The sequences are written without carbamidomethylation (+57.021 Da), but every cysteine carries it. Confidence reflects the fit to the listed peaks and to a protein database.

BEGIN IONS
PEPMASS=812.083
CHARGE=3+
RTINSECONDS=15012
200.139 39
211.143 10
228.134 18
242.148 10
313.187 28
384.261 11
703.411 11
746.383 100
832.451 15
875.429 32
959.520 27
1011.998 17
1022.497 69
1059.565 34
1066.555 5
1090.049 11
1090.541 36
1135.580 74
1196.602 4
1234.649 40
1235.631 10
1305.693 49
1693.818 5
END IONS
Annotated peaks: y6 (746.38), y7 +E (875.43), y8 +F (1022.50), y9 +L (1135.58), y10 +V (1234.65), y11 +A (1305.69), y14 +DSW (1693.82), y17++ +DTI (1012.00), y19++ +GV (1090.05), b4 (313.19), int(ALG) (242.15)
Possible identities: {"AALGVDTIDSWAVLFEPENMKK": "90%"}
PTMs: none
Chemical formula: C110H172N26O34S
Matched intensity: 66%
Bond coverage: 10 of 21
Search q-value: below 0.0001
From protein: Spermidine/putrescine ABC transporter-periplasmic subunit (spuE, Q88CK0)
Location: 145-166
Precursor neutral mass: 2433.227 Da
Order not fixed by the main ion series: A1-L3, D6-I8, D9-W11, P17-K22

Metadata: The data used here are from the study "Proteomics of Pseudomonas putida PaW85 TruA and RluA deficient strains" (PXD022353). This one is from Pseudomonas putida KT2440. Sample details: strain: PaW85 (KT2440 isogenic); material: whole cells; genotype: wild type; medium: M9 glucose + casamino acids; time: mid-log phase. The digestion used trypsin. Spectra from LTQ Orbitrap XL.